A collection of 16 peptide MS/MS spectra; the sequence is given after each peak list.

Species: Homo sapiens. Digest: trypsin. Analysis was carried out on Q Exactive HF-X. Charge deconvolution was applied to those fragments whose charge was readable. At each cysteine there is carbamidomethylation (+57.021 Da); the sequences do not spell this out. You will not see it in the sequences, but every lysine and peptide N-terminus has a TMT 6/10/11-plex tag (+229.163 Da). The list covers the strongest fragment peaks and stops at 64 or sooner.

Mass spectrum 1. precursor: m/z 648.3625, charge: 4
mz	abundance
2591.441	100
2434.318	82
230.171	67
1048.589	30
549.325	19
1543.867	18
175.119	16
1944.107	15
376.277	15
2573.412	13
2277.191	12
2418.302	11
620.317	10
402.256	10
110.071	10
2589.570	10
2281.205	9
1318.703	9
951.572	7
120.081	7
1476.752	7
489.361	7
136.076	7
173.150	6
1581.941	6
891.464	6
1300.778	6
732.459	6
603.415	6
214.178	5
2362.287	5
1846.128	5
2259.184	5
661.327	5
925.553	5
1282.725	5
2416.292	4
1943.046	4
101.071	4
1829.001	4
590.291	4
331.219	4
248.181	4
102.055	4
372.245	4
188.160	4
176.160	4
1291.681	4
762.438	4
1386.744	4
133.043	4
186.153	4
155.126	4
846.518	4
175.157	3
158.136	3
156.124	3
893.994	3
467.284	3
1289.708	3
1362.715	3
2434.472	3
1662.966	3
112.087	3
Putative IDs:
1. TAFVNSCYIKSEEAKR: 0.90
Stretches of unproven order: S6-C7, Y8-E12, A14-K15
Assigned peaks: 102.055 [immonium E]; 112.087 [immonium R-17]; 120.081 [immonium F]; 133.043 [immonium C(cam)]; 136.076 [immonium Y]; 175.119 [y1]; 230.171 [cleaved tag]; 331.219 [b1]; 402.256 [b2]; 549.325 [b3]; 603.415 [y3]; 732.459 [y4]; 762.438 [b5]; 1581.941 [y9]; 1829.001 [y11]; 1943.046 [y12]

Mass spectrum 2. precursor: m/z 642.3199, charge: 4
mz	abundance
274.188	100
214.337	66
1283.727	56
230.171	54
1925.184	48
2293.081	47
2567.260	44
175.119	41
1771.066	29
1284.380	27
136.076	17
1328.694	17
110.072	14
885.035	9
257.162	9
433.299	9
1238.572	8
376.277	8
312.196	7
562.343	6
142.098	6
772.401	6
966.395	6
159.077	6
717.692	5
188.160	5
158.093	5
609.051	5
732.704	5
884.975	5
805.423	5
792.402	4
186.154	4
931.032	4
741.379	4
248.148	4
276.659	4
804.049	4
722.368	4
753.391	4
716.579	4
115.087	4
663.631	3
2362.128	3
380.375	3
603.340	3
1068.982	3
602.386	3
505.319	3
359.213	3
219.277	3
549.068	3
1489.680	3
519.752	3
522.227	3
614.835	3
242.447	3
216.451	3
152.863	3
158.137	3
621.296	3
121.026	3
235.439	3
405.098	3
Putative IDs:
1. NFSYKDDDRYEQASDVR: 0.90
Stretches of unproven order: N1-F2, S3-Y4, K5-D7, R9-D15
Assigned peaks: 136.076 [immonium Y]; 158.093 [y1-17]; 175.119 [y1]; 230.171 [cleaved tag]; 257.162 [y2-17]; 274.188 [y2]; 519.752 [y15(4+)]; 722.368 [b8(2+)]; 741.379 [b4]; 1238.572 [y10]; 1328.694 [b7]; 2293.081 [b15]

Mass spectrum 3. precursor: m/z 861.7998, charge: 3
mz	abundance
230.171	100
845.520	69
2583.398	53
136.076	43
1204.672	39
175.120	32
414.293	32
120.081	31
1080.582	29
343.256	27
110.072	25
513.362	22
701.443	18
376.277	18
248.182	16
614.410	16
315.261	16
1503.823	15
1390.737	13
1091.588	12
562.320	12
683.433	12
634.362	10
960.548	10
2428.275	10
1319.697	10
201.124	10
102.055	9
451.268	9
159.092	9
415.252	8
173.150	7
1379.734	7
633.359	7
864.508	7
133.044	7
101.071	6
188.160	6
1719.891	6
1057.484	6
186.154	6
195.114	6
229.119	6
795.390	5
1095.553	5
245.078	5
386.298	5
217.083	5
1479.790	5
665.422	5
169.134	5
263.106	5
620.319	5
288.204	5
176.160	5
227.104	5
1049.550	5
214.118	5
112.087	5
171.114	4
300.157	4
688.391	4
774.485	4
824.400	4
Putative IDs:
1. LAVTSYTDIADLMDAGNKAR: 0.99
Stretches of unproven order: T7-D8, G16-A19
Assigned peaks: 112.087 [immonium R-17]; 136.076 [immonium Y]; 171.114 [AV internal]; 175.120 [y1]; 201.124 [VT internal]; 217.083 [TD internal]; 229.119 [DI internal]; 230.171 [cleaved tag]; 300.157 [DIA internal]; 315.261 [a1]; 343.256 [b1]; 386.298 [a2]; 414.293 [b2]; 513.362 [b3]; 614.410 [b4]; 683.433 [b5-18]; 701.443 [b5]; 774.485 [y5]; 845.520 [y6]; 864.508 [b6]; 960.548 [y7]; 1080.582 [b8]; 1091.588 [y8]; 1204.672 [y9]; 1319.697 [y10]; 1379.734 [b11]; 1390.737 [y11]; 1503.823 [y12]; 1719.891 [y14]; 2583.398 [prec]

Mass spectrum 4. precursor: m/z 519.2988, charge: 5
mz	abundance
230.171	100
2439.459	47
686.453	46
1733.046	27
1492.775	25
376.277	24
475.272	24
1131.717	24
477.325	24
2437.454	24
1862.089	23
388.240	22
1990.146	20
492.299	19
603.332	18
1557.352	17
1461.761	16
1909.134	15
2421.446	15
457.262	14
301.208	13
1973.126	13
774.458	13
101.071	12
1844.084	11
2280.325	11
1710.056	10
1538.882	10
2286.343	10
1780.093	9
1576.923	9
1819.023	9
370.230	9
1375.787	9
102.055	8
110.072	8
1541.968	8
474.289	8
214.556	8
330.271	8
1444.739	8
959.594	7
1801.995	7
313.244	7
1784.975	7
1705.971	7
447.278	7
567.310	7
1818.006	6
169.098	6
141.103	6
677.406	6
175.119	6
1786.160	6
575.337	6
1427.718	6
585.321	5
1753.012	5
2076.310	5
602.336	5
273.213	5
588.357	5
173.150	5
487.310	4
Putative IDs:
1. ASSQQEKEDKPAETK: 0.99
Stretches of unproven order: E8-D9, A12-E13
Assigned peaks: 101.071 [immonium Q]; 102.055 [immonium E]; 141.103 [PA-28 internal]; 169.098 [PA internal]; 230.171 [cleaved tag]; 273.213 [a1]; 301.208 [b1]; 370.230 [b2-18]; 376.277 [y1]; 388.240 [b2]; 447.278 [a3]; 457.262 [b3-18]; 475.272 [b3]; 477.325 [y2]; 487.310 [EK internal]; 575.337 [a4]; 585.321 [b4-18]; 588.357 [y3-18]; 602.336 [KED internal]; 603.332 [b4]; 677.406 [y4]; 774.458 [y5]; 959.594 [KEDK internal]; 1131.717 [y6]; 1375.787 [y8]; 1444.739 [b9-17]; 1461.761 [b9]; 1733.046 [y9]; 1801.995 [b10-17]; 1819.023 [b10]; 1844.084 [y10-18]; 1862.089 [y10]; 1973.126 [y11-17]; 1990.146 [y11]

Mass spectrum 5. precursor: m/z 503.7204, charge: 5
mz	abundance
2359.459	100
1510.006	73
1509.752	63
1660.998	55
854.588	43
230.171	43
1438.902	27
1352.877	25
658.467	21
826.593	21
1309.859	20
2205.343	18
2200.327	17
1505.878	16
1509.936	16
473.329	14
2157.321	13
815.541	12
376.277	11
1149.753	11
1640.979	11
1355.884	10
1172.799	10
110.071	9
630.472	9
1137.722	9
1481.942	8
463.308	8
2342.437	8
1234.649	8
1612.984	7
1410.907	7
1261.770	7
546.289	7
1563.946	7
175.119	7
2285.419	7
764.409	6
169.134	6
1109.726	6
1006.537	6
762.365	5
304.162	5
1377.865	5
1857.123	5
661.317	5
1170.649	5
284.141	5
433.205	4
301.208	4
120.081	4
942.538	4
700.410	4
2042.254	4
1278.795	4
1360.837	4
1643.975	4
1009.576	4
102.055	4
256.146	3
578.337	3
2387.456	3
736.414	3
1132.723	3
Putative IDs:
1. AKPVPWVEKYRPK: 0.99
Stretches of unproven order: P3-V4, K9-R11
Assigned peaks: 102.055 [immonium E]; 230.171 [cleaved tag]; 301.208 [b1]; 376.277 [y1]; 473.329 [y2]; 630.472 [a2]; 658.467 [b2]; 826.593 [a4]; 854.588 [b4]; 1109.726 [a6]; 1132.723 [y5-17]; 1137.722 [b6]; 1149.753 [y5]; 1261.770 [y6-17]; 1278.795 [y6]; 1360.837 [y7-17]; 1377.865 [y7]; 1563.946 [y8]; 1643.975 [y9-17]; 1660.998 [y9]; 1857.123 [y11]; 2042.254 [b11]

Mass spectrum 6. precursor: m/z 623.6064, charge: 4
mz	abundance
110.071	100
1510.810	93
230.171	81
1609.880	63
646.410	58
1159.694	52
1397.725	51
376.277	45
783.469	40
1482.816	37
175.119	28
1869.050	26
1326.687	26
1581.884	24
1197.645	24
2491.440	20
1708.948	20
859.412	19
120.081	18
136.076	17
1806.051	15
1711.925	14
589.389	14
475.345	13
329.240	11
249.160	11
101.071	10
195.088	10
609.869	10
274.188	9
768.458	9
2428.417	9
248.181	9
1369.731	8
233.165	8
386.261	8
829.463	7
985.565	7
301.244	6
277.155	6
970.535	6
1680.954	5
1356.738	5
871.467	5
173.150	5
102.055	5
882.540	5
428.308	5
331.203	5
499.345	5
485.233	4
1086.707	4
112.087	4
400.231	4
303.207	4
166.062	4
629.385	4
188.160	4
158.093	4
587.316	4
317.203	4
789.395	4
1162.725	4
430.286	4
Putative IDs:
1. VGINTDRPDEALVVHGNVK: 0.99
Stretches of unproven order: N4-D6, P8-D9
Assigned peaks: 102.055 [immonium E]; 110.071 [immonium H]; 112.087 [immonium R-17]; 195.088 [HG internal]; 230.171 [cleaved tag]; 301.244 [a1]; 329.240 [b1]; 376.277 [y1]; 386.261 [b2]; 475.345 [y2]; 499.345 [b3]; 589.389 [y3]; 629.385 [y4-17]; 646.410 [y4]; 783.469 [y5]; 829.463 [b6]; 882.540 [y6]; 985.565 [b7]; 1197.645 [b9]; 1326.687 [b10]; 1369.731 [a11]; 1397.725 [b11]; 1482.816 [a12]; 1510.810 [b12]; 1581.884 [a13]; 1609.880 [b13]; 1680.954 [a14]; 1708.948 [b14]

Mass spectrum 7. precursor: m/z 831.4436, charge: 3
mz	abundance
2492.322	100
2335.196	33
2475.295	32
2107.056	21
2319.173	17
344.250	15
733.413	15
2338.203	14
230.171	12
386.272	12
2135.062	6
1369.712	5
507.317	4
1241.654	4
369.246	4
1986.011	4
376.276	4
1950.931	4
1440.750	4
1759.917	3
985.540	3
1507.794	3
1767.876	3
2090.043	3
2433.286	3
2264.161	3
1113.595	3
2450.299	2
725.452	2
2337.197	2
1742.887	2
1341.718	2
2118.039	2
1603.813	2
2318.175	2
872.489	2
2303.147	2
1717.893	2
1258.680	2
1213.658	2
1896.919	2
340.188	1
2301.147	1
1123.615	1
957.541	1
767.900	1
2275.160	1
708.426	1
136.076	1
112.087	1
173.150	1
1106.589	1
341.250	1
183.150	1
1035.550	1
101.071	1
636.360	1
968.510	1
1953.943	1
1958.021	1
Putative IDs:
1. RPLEMEQQQAYRPEMK: 0.99
Stretches of unproven order: P2-L3, M5-E6
Assigned peaks: 101.071 [immonium Q]; 112.087 [immonium R-17]; 136.076 [immonium Y]; 230.171 [cleaved tag]; 340.188 [PLE internal]; 376.276 [y1]; 386.272 [b1]; 507.317 [y2]; 636.360 [y3]; 708.426 [b4-17]; 725.452 [b4]; 733.413 [y4]; 872.489 [y5-17]; 957.541 [a6]; 968.510 [b6-17]; 985.540 [b6]; 1035.550 [y6-17]; 1106.589 [y7-17]; 1113.595 [b7]; 1123.615 [y7]; 1213.658 [a8]; 1241.654 [b8]; 1341.718 [a9]; 1369.712 [b9]; 1440.750 [b10]; 1507.794 [y10]; 1603.813 [b11]; 1742.887 [b12-17]; 1759.917 [b12]; 1767.876 [y12]; 1896.919 [y13]; 1958.021 [a14]; 1986.011 [b14]; 2090.043 [y15-17]; 2107.056 [y15]; 2492.322 [prec]

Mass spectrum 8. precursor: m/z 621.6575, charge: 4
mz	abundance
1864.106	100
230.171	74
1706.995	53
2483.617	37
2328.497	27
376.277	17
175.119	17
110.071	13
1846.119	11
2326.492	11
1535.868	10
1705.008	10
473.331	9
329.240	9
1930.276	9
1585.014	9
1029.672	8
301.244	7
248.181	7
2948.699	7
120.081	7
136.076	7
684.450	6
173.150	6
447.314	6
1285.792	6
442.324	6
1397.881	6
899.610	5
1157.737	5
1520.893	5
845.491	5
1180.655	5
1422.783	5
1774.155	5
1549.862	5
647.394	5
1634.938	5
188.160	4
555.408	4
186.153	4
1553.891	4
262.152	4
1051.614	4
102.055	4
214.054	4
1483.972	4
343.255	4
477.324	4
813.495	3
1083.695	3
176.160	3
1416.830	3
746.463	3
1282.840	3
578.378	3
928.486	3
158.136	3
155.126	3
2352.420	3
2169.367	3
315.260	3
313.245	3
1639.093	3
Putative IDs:
1. VNVKPSVVKVVSSPK: 0.90
Stretches of unproven order: N2-K4, P5-S6, V7-K9
Assigned peaks: 230.171 [cleaved tag]; 301.244 [a1]; 329.240 [b1]; 376.277 [y1]; 473.331 [y2]; 647.394 [y4]; 746.463 [y5]; 899.610 [b4]; 1083.695 [b6]; 1585.014 [y11]; 1639.093 [b9]; 2483.617 [prec]

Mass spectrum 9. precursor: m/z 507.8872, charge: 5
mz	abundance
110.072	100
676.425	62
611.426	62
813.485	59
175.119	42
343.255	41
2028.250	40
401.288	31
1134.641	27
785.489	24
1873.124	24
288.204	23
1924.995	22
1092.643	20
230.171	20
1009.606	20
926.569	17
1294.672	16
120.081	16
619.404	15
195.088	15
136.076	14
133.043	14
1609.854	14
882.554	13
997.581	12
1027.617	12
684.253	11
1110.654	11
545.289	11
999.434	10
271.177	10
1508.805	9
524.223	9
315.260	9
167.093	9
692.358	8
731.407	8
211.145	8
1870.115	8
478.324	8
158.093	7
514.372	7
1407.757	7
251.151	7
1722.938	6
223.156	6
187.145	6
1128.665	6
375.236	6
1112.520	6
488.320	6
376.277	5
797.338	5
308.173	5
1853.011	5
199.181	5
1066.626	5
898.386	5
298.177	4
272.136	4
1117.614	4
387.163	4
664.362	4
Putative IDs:
1. LYIGHLTTLCHDRDPLILR: 0.99
Stretches of unproven order: Y2-I3, R13-D14
Assigned peaks: 110.072 [immonium H]; 133.043 [immonium C(cam)]; 136.076 [immonium Y]; 158.093 [y1-17]; 167.093 [GH-28 internal]; 175.119 [y1]; 195.088 [GH internal]; 211.145 [PL internal]; 223.156 [HL-28 internal]; 230.171 [cleaved tag]; 251.151 [HL internal]; 271.177 [y2-17]; 272.136 [DR internal]; 288.204 [y2]; 308.173 [IGH internal]; 315.260 [a1]; 343.255 [b1]; 387.163 [DRD internal]; 401.288 [y3]; 478.324 [a2]; 514.372 [y4]; 524.223 [HDRD internal]; 611.426 [y5]; 619.404 [b3]; 676.425 [b4]; 785.489 [a5]; 813.485 [b5]; 882.554 [y7]; 926.569 [b6]; 997.581 [y8]; 1009.606 [b7-18]; 1027.617 [b7]; 1110.654 [b8-18]; 1117.614 [y9-17]; 1128.665 [b8]; 1134.641 [y9]; 1294.672 [y10]; 1407.757 [y11]; 1508.805 [y12]; 1609.854 [y13]; 1722.938 [y14]; 1924.995 [b14]

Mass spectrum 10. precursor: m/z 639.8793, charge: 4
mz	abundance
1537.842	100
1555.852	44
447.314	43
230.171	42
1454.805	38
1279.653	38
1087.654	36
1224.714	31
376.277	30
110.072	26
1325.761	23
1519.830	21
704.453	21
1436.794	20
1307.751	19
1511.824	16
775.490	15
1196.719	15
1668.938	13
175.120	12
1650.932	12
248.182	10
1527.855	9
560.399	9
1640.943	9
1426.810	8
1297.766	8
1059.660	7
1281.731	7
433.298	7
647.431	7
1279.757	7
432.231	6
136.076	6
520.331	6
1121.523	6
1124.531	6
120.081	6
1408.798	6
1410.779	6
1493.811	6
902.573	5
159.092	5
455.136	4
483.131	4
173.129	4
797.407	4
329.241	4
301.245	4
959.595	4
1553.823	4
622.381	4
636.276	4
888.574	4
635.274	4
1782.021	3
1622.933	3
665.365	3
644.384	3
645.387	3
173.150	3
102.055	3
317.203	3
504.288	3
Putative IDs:
1. SDIKGQHTETLLAGSLAK: 0.99
Stretches of unproven order: I3-K4
Assigned peaks: 102.055 [immonium E]; 110.072 [immonium H]; 230.171 [cleaved tag]; 317.203 [b1]; 376.277 [y1]; 432.231 [b2]; 447.314 [y2]; 560.399 [y3]; 647.431 [y4]; 704.453 [y5]; 775.490 [y6]; 888.574 [y7]; 902.573 [b4]; 959.595 [b5]; 1059.660 [a6]; 1087.654 [b6]; 1196.719 [a7]; 1224.714 [b7]; 1297.766 [a8]; 1307.751 [b8-18]; 1325.761 [b8]; 1426.810 [a9]; 1436.794 [b9-18]; 1454.805 [b9]; 1527.855 [a10]; 1537.842 [b10-18]; 1555.852 [b10]; 1640.943 [a11]; 1650.932 [b11-18]; 1668.938 [b11]; 1782.021 [b12]

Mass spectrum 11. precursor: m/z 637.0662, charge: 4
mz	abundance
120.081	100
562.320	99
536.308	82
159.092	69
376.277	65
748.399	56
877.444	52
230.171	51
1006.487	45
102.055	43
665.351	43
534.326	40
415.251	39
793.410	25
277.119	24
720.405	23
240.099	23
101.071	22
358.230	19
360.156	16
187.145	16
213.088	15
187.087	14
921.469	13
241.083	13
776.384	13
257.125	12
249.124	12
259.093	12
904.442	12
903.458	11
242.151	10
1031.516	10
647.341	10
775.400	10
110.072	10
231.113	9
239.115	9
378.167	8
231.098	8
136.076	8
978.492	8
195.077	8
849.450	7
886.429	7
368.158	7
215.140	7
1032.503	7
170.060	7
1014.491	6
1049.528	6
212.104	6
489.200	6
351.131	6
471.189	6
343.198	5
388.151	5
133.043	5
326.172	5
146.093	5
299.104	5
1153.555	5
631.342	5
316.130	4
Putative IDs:
1. QGFWEEFETLQQQECK: 0.99
Stretches of unproven order: E8-L10
Assigned peaks: 101.071 [immonium Q]; 102.055 [immonium E]; 120.081 [immonium F]; 133.043 [immonium C(cam)]; 159.092 [immonium W]; 187.145 [TL-28 internal]; 213.088 [ET-18 internal]; 215.140 [TL internal]; 230.171 [cleaved tag]; 231.098 [ET internal]; 241.083 [EE-18 internal]; 242.151 [LQ internal]; 249.124 [EF-28 internal]; 257.125 [QQ internal]; 259.093 [EE internal]; 277.119 [EF internal]; 316.130 [WE internal]; 343.198 [TLQ internal]; 358.230 [b1]; 360.156 [FET-18 internal]; 376.277 [y1]; 378.167 [FET internal]; 415.251 [b2]; 534.326 [a3]; 536.308 [y2]; 562.320 [b3]; 647.341 [y3-18]; 665.351 [y3]; 720.405 [a4]; 748.399 [b4]; 775.400 [y4-18]; 776.384 [y4-17]; 793.410 [y4]; 849.450 [a5]; 877.444 [b5]; 903.458 [y5-18]; 904.442 [y5-17]; 921.469 [y5]; 978.492 [a6]; 1006.487 [b6]; 1031.516 [y6-18]; 1032.503 [y6-17]; 1049.528 [y6]; 1153.555 [b7]

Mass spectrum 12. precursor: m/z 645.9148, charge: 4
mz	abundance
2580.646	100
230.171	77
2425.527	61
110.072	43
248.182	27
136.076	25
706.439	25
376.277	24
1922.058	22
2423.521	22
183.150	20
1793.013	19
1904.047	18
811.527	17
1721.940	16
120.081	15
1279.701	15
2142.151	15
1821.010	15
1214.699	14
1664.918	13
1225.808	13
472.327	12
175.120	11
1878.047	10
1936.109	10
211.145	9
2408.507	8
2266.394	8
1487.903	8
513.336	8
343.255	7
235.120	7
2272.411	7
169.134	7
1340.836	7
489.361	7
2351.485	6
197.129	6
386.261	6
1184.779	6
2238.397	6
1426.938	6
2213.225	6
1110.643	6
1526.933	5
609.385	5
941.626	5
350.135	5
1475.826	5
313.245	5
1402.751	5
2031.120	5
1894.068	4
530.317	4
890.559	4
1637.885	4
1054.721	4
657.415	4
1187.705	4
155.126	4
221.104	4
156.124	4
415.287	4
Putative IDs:
1. LQSVLGKVNEIAKHK: 0.90
Stretches of unproven order: Q2-V4, L5-K7, V8-E10, A12-K13
Assigned peaks: 110.072 [immonium H]; 230.171 [cleaved tag]; 343.255 [b1]; 376.277 [y1]; 513.336 [y2]; 657.415 [b4]; 941.626 [y4]; 1054.721 [y5]; 1184.779 [b7]; 1526.933 [b10]; 2238.397 [y14]; 2580.646 [prec]

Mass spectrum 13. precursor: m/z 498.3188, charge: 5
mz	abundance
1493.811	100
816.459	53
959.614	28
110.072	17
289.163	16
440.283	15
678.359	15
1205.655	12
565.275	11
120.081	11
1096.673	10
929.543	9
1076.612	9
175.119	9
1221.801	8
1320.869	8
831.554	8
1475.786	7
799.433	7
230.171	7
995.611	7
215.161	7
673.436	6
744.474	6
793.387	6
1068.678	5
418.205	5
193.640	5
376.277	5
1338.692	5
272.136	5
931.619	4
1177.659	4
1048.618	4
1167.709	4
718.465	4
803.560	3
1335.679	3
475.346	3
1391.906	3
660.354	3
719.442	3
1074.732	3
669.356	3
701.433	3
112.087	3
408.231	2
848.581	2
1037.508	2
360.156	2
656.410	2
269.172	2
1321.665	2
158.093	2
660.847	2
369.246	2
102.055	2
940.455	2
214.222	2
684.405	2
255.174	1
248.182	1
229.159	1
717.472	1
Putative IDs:
1. KMIQHAVFKELVK: 0.99
Stretches of unproven order: K1-M2, E10-L11
Assigned peaks: 102.055 [immonium E]; 110.072 [immonium H]; 120.081 [immonium F]; 230.171 [cleaved tag]; 376.277 [y1]; 475.346 [y2]; 717.472 [y4]; 718.465 [b2]; 803.560 [a3]; 831.554 [b3]; 931.619 [a4]; 959.614 [b4]; 1068.678 [a5]; 1074.732 [y5]; 1096.673 [b5]; 1167.709 [b6]; 1221.801 [y6]; 1320.869 [y7]; 1391.906 [y8]

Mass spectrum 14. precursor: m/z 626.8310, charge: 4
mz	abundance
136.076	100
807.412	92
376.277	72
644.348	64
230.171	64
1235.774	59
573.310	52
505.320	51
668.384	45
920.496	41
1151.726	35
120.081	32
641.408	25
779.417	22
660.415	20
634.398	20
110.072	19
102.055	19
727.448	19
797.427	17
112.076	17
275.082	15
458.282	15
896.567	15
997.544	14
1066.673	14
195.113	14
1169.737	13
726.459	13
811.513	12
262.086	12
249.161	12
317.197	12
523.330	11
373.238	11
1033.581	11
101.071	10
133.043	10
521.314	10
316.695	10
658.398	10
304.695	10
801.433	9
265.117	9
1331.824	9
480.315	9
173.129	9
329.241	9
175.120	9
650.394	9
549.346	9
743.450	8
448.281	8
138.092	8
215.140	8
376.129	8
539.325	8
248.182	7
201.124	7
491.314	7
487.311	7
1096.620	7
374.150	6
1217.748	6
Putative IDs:
1. VEDAYILTCNVSLEYEK: 0.99
Stretches of unproven order: T8-N10, S12-L13
Assigned peaks: 102.055 [immonium E]; 133.043 [immonium C(cam)]; 136.076 [immonium Y]; 173.129 [SL-28 internal]; 201.124 [SL internal]; 215.140 [LT internal]; 230.171 [cleaved tag]; 262.086 [TC internal]; 275.082 [CN internal]; 329.241 [b1]; 374.150 [CNV internal]; 376.129 [TCN internal]; 376.277 [y1]; 458.282 [b2]; 487.311 [y2-18]; 505.320 [y2]; 573.310 [b3]; 644.348 [b4]; 668.384 [y3]; 779.417 [y4-18]; 797.427 [y4]; 807.412 [b5]; 920.496 [b6]; 997.544 [y6]; 1033.581 [b7]; 1096.620 [y7]

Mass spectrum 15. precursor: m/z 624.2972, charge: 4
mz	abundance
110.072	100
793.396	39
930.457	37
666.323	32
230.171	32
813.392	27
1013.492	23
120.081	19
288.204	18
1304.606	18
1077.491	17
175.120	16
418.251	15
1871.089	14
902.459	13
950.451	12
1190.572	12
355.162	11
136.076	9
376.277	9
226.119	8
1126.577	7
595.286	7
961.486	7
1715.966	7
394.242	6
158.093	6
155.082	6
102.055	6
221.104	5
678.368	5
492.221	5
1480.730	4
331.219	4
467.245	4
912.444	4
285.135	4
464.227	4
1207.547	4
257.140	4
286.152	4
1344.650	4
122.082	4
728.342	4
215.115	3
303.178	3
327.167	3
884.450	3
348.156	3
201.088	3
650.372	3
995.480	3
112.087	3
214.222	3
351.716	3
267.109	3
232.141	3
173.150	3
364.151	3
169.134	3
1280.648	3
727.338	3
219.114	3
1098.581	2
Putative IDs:
1. TSPYDHM[Oxidation]LPGAEHFAEYAGR: 0.99
Stretches of unproven order: P3-Y4, A11-E12, E16-Y17
Assigned peaks: 102.055 [immonium E]; 110.072 [immonium H]; 112.087 [immonium R-17]; 120.081 [immonium F]; 136.076 [immonium Y]; 155.082 [PG internal]; 158.093 [y1-17]; 175.120 [y1]; 201.088 [AE internal]; 215.115 [y2-17]; 219.114 [FA internal]; 226.119 [PGA internal]; 230.171 [cleaved tag]; 232.141 [y2]; 257.140 [HF-28 internal]; 267.109 [EH internal]; 285.135 [HF internal]; 286.152 [y3-17]; 303.178 [y3]; 331.219 [b1]; 348.156 [SPY internal]; 355.162 [PGAE internal]; 364.151 [AEY internal]; 418.251 [b2]; 492.221 [PGAEH internal]; 595.286 [y5]; 650.372 [a4]; 666.323 [y6]; 678.368 [b4]; 793.396 [b5]; 813.392 [y7]; 902.459 [a6]; 912.444 [b6-18]; 930.457 [b6]; 950.451 [y8]; 1013.492 [b7-64]; 1077.491 [b7]; 1126.577 [b8-64]; 1190.572 [b8]; 1207.547 [y11]; 1280.648 [b10-64]; 1304.606 [y12]; 1344.650 [b10]; 1480.730 [b12-64]

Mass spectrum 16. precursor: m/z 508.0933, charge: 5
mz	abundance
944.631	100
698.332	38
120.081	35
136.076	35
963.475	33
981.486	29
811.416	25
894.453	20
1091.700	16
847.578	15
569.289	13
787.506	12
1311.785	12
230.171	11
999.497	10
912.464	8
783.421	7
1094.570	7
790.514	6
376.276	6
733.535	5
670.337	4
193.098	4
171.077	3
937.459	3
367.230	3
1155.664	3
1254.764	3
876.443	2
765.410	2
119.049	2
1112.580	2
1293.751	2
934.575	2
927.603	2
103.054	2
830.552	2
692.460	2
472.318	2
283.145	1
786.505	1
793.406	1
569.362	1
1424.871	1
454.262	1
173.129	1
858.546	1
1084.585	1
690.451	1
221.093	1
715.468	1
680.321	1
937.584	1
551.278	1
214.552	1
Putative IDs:
1. HSDELTSLLGYFPNKK: 0.99
Stretches of unproven order: none
Assigned peaks: 120.081 [immonium F]; 136.076 [immonium Y]; 193.098 [GY-28 internal]; 221.093 [GY internal]; 230.171 [cleaved tag]; 367.230 [b1]; 376.276 [y1]; 454.262 [b2]; 551.278 [b3-18]; 569.289 [b3]; 569.362 [PNK internal]; 670.337 [a4]; 680.321 [b4-18]; 698.332 [b4]; 733.535 [y2]; 783.421 [a5]; 793.406 [b5-18]; 811.416 [b5]; 830.552 [y3-17]; 847.578 [y3]; 894.453 [b6-18]; 912.464 [b6]; 927.603 [y4-17]; 944.631 [y4]; 981.486 [b7-18]; 999.497 [b7]; 1084.585 [a8]; 1091.700 [y5]; 1094.570 [b8-18]; 1112.580 [b8]; 1254.764 [y6]; 1311.785 [y7]; 1424.871 [y8]